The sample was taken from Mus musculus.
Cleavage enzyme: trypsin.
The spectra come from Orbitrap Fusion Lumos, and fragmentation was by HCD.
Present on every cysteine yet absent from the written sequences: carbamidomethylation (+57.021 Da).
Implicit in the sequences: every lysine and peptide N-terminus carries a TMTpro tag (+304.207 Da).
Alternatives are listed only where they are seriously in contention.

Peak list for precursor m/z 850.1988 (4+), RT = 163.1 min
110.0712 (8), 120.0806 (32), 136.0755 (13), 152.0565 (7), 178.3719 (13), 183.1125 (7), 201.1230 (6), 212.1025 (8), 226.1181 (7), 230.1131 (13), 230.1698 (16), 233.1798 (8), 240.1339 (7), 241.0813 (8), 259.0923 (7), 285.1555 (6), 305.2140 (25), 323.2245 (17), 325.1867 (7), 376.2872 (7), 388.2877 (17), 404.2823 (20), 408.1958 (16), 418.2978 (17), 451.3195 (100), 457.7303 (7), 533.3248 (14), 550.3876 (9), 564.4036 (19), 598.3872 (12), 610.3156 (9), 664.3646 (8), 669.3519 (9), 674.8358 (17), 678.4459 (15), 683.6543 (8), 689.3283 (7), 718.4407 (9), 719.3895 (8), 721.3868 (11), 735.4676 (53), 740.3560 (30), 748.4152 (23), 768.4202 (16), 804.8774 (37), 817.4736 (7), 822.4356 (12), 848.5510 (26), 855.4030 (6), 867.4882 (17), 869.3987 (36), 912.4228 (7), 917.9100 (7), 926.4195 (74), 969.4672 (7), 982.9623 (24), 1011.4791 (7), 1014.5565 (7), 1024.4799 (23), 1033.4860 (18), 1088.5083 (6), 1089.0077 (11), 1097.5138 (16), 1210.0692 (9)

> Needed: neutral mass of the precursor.
M = (m/z − 1.00728) × 4 = 3396.766 Da.

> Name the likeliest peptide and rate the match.
ITNDAREDEMEENLTQVGSILGNLK [99%]

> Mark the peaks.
{"451.3195": "y1", "926.4195": "b13(2+)", "735.4676": "y4", "804.8774": "b11(2+)", "869.3987": "b12(2+)", "740.3560": "b10(2+)", "848.5510": "y5", "305.2140": "tag ion", "982.9623": "b14(2+)", "1024.4799": "b15-H2O(2+)", "748.4152": "b4", "564.4036": "y2", "1033.4860": "b15(2+)", "674.8358": "b9(2+)", "418.2978": "b1", "1097.5138": "b16(2+)", "678.4459": "y3", "230.1131": "int TQ", "1089.0077": "b16-NH3(2+)", "610.3156": "b8(2+)", "718.4407": "y4-NH3", "1210.0692": "b19-H2O(2+)", "241.0813": "int EE-H2O", "212.1025": "int TQ-H2O", "917.9100": "b13-NH3(2+)", "259.0923": "int EE", "183.1125": "int SI-H2O", "201.1230": "int SI", "1088.5083": "b16-H2O(2+)", "285.1555": "int QVG"}

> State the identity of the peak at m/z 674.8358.
m/z 674.8358 = b9(2+); the first 9 residues (ITNDAREDE), charge 2+.